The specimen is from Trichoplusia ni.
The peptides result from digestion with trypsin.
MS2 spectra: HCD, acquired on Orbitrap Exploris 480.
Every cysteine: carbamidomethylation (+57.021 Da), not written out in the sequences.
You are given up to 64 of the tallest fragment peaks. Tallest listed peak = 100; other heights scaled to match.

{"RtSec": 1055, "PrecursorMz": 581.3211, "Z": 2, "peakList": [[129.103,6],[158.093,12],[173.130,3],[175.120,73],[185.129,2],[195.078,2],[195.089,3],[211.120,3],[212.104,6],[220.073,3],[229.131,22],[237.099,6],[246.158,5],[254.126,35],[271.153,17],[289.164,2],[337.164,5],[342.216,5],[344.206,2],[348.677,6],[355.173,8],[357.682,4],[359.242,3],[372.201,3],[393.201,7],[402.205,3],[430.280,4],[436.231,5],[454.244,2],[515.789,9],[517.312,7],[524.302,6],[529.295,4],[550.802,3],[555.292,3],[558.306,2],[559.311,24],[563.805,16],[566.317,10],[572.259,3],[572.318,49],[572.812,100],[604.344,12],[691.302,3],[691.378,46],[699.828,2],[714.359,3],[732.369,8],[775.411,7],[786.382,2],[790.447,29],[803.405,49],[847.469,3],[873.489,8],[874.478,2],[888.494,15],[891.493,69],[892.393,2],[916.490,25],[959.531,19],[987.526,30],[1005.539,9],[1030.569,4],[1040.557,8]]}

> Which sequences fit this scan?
{"NRTVSSSAIAR": "secure, 99%"}

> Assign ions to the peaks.
572.812 = precursor-17^2, 175.120 = y1, 891.493 = y9, 572.318 = precursor-18^2, 803.405 = b8, 691.378 = y7, 254.126 = b2-17, 987.526 = b10, 790.447 = y8, 916.490 = b9, 229.131 = y2-17, 959.531 = a10, 271.153 = b2, 888.494 = a9, 604.344 = y6, 158.093 = y1-17, 515.789 = y10-17^2, 732.369 = b7, 355.173 = b3-17, 873.489 = y9-18, 775.411 = a8, 517.312 = y5, 393.201 = b8-18^2, 524.302 = y10^2, 342.216 = y3-17, 246.158 = y2, 357.682 = b7-18^2, 430.280 = y4, 1030.569 = y10-17, 714.359 = b7-18, 359.242 = y3, 402.205 = b8^2, 372.201 = b3, 344.206 = a3, 786.382 = b8-17, 185.129 = internal-AI, 558.306 = b5, 454.244 = b4-17

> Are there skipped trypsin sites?
1: after R2.

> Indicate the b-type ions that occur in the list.
b2, b3, b5, b7, b8, b9 and b10.

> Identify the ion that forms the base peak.
m/z 572.812 is labelled precursor-17^2, which refers to the whole peptide after loss of ammonia.

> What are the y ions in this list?
y1, y2, y3, y4, y5, y6, y7, y8, y9 and y10.